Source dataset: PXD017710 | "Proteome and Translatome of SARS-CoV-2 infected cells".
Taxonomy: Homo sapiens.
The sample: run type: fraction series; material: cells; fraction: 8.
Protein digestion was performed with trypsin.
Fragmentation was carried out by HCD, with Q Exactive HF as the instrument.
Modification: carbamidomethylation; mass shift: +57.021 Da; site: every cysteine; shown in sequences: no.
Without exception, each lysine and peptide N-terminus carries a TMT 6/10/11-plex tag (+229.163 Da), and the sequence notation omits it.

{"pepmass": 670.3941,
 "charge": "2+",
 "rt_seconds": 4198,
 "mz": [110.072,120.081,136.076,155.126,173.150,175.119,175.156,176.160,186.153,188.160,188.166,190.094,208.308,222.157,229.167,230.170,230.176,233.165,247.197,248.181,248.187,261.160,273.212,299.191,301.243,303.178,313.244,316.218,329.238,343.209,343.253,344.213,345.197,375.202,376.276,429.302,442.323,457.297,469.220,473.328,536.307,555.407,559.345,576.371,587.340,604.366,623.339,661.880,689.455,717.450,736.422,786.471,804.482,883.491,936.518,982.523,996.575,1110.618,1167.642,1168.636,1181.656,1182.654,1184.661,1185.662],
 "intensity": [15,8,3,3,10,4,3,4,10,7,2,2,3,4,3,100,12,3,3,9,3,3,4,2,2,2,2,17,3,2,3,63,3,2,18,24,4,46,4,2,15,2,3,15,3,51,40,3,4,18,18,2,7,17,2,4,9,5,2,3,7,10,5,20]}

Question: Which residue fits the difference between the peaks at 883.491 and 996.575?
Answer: The interval measures 113.084 and matches leucine or isoleucine (L/I), residue mass 113.084.

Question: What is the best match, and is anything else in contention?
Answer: NLFISCK, very strong

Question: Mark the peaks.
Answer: 120.081 = imm(F) | 230.170 = intact tag | 233.165 = internal-LF-CO | 261.160 = internal-LF | 316.218 = a1 | 344.213 = b1 | 376.276 = y1 | 429.302 = a2 | 457.297 = b2 | 536.307 = y2 | 576.371 = a3 | 587.340 = b3-NH3 | 604.366 = b3 | 623.339 = y3 | 661.880 = precursor-NH3++ | 689.455 = a4 | 717.450 = b4 | 736.422 = y4 | 786.471 = b5-H2O | 804.482 = b5 | 883.491 = y5 | 996.575 = y6

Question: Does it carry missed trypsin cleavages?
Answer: Zero.

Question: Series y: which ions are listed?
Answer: y1, y2, y3, y4, y5 and y6.

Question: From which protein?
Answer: Lamina-associated polypeptide 2, isoform alpha (TMPO, P42166), residues 275 to 281.

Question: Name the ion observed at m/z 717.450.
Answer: m/z 717.450, ion b4, the first 4 residues (NLFI), charge 1+.